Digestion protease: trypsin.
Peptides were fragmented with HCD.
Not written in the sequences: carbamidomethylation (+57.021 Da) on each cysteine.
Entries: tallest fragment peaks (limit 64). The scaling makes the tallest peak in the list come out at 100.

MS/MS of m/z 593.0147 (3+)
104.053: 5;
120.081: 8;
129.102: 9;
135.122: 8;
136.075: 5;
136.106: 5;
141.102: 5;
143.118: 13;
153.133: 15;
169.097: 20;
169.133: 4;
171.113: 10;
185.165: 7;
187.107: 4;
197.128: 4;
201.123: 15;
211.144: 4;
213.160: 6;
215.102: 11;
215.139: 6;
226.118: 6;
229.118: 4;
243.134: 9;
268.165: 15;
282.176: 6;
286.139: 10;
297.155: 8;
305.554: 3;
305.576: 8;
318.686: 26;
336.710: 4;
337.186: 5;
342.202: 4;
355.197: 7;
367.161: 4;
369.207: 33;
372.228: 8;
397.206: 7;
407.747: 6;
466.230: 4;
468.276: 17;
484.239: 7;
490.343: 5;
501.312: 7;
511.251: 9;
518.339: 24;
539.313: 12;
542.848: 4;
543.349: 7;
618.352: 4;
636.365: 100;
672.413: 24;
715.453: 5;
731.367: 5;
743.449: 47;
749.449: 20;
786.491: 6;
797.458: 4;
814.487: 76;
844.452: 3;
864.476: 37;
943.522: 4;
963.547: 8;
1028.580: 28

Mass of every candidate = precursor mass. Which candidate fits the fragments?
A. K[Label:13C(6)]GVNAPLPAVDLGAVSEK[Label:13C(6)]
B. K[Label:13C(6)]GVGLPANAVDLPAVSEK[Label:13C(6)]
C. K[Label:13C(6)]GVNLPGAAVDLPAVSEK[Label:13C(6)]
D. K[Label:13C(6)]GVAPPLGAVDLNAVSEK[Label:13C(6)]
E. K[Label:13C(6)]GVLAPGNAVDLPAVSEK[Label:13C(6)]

Option: C; peptide: K[Label:13C(6)]GVNLPGAAVDLPAVSEK[Label:13C(6)]. For the b and y ions, the match counts are 5 for A, 15 for B, 18 for C, 5 for D and 15 for E.

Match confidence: very strong, 99%
Assigned peaks:
mz,ion
153.133,y1
282.176,y2
369.207,y3
468.276,y4
539.313,y5
636.365,y6
318.686,y6++
749.449,y7
864.476,y8
963.547,y9
518.339,b5
672.413,b7
336.710,b7++
743.449,b8
372.228,b8++
814.487,b9
407.747,b9++
1028.580,b11
135.122,y1-H2O
136.106,y1-NH3
618.352,y6-H2O
501.312,b5-NH3
797.458,b9-NH3
490.343,a5
715.453,a8
786.491,a9
141.102,int(PA-CO)
143.118,int(AV-CO)
169.097,int(PA)
171.113,int(AV)
187.107,int(VS)
201.123,int(DL-CO)
211.144,int(LP)
215.102,int(VD)
226.118,int(PGA)
229.118,int(DL)
268.165,int(LPG)
286.139,int(AVD)
297.155,int(PGAA)
355.197,int(PAVS)
397.206,int(DLPA)
484.239,int(PAVSE)
511.251,int(PGAAVD)